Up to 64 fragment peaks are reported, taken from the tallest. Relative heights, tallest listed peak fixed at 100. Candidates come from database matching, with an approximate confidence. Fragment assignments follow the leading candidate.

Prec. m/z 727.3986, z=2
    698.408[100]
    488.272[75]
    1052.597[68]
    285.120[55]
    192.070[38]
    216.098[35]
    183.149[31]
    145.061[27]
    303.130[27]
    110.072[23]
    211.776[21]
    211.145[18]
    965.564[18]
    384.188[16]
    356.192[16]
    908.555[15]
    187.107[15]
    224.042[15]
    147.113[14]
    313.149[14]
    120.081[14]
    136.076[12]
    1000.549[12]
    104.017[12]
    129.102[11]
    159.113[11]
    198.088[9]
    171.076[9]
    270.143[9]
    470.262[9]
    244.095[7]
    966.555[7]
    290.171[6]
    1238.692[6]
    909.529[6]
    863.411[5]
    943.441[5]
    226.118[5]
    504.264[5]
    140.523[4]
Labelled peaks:
m/z 147.113: y1+ +K
m/z 290.171: y2+ +E[Methyl]
m/z 488.272: y4+ +PT
m/z 698.408: y6+ +PL
m/z 965.564: y9+ +GPI
m/z 1052.597: y10+ +S
m/z 1238.692: y12+ +SV
m/z 145.061: b2+ +SG
m/z 216.098: b3+ +A
m/z 303.130: b4+ +S
m/z 129.102: y1-H2O+
m/z 470.262: y4-H2O+
m/z 198.088: b3-H2O+
m/z 285.120: b4-H2O+
m/z 384.188: b5-H2O+
m/z 159.113: internal SV-CO
m/z 183.149: internal PI-CO
m/z 187.107: internal SV
m/z 211.145: internal PI
Putative peptide: SGASVSGPIPLPTE[Methyl]K
Confidence in the match: 90%
Modifications: methylation on E14
Formula: C64H108N16O22
Calculated monoisotopic mass: 1452.7824 Da
Precursor error: +0.2 ppm
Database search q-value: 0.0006
Protein match: Small ribosomal subunit protein uS10 (rpsJ, P21471)

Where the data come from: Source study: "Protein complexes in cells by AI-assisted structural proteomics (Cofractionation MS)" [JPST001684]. The material is from Bacillus subtilis subsp. subtilis str. 168. Enzyme used for proteolysis: trypsin. Mass spectrometer used: Q Exactive.